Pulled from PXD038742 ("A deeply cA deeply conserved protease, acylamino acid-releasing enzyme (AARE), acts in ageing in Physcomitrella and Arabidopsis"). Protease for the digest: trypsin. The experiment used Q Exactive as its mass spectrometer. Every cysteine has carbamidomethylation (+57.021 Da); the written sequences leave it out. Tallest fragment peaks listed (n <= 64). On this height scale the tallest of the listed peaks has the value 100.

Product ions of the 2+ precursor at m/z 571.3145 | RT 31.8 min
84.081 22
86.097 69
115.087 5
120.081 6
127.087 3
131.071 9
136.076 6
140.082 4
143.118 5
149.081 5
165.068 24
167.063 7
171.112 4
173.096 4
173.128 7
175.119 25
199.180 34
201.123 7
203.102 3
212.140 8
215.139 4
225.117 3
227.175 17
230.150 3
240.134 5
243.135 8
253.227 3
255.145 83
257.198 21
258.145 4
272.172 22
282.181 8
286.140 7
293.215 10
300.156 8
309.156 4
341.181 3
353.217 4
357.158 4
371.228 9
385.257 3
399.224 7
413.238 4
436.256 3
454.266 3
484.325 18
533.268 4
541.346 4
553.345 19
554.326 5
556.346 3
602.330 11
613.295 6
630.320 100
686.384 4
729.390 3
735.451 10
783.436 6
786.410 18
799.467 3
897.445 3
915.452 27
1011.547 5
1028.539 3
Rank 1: ILEGVPGTAER [high]
Formula: C49H84N14O17
Explained intensity: 46%
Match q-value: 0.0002
Stretches of unproven order: G7-E10
Peak assignments: y1 = 175.119; y5 = 533.268; y6 = 630.320; y7 = 729.390; y8 = 786.410; y9 = 915.452; y10 = 1028.539; b2 = 227.175; b4 = 413.238; y6-NH3 = 613.295; y9-H2O = 897.445; a2 = 199.180; int LE-CO = 215.139; int LE = 243.135; int EGV = 286.140; int LEG = 300.156; int LEGV = 399.224; imm. L/I = 86.097